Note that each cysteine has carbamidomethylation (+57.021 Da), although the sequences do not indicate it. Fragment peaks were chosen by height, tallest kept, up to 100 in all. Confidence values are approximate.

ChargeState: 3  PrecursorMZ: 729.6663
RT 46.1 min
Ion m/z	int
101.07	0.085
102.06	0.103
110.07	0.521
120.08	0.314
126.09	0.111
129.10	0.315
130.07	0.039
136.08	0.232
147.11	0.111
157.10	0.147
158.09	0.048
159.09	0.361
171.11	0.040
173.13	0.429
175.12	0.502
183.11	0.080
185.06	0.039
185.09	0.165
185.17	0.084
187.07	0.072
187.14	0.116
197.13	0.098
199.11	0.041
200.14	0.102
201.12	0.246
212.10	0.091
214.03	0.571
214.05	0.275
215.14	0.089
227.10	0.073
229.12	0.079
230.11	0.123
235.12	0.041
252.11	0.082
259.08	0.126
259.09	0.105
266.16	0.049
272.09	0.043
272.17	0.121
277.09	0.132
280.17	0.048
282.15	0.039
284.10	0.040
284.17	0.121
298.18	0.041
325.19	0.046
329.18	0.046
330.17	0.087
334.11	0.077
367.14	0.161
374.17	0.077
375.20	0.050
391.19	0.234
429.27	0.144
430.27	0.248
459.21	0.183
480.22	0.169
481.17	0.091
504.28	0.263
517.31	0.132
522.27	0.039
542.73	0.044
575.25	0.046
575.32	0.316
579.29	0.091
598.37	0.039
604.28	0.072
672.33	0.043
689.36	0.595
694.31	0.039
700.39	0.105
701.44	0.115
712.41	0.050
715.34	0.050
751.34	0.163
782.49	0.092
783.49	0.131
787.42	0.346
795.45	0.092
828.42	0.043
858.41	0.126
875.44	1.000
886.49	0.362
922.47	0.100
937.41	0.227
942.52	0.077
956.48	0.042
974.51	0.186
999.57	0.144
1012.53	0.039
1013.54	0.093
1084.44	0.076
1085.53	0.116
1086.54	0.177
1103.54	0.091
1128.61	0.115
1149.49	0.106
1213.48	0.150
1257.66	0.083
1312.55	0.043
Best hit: KAEQM[Oxidation]FGEM[Oxidation]EVWNAISER
How sure: very strong, 99%
Modified residues: oxidation on M5 and oxidation on M9 | Elemental formula: C93H143N25O32S2 | Precursor mass error: -0.1 ppm | Protein match: Pre-mRNA-processing factor 40 homolog A (PRPF40A, O75400) | Taxon: Homo sapiens | Precursor neutral mass: 2185.977 Da | Order not shown by the fragments: K1-A2, Q4-M5, G7-E8, S16-E17
Fragment assignments:
- y7, 875.44
- y6, 689.36
- y1, 175.12
- W immonium, 159.09
- y5, 575.32
- F immonium, 120.08
- y4, 504.28
- y3, 391.19
- b8, 937.41
- y8, 974.51
- b6, 751.34
- b10, 1213.48
- y7-NH3, 858.41
- y9-H2O, 1085.53
- b10-CH4SO, 1149.49
- E immonium, 102.06
- b2, 200.14
- int(M[Oxidation]FGE), 481.17
- y9, 1103.54
- int(ISE), 330.17
- Q immonium, 101.07
- b2-NH3, 183.11
- int(GEM[Oxidation]), 334.11
- y3-NH3, 374.17
- b9, 1084.44
- b5, 604.28
- y1-NH3, 158.09
- b3, 329.18
- b9(2+), 542.73
- y6-NH3, 672.33
- b11, 1312.55

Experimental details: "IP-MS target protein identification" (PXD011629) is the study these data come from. Sample conditions: material: SDS-PAGE gel band of immunoprecipitate; treatment: immunoprecipitation with monoclonal antibody; extract: antibody pull-down, in-gel digest. Proteins were cut into peptides with trypsin. Which fragmentation method? HCD.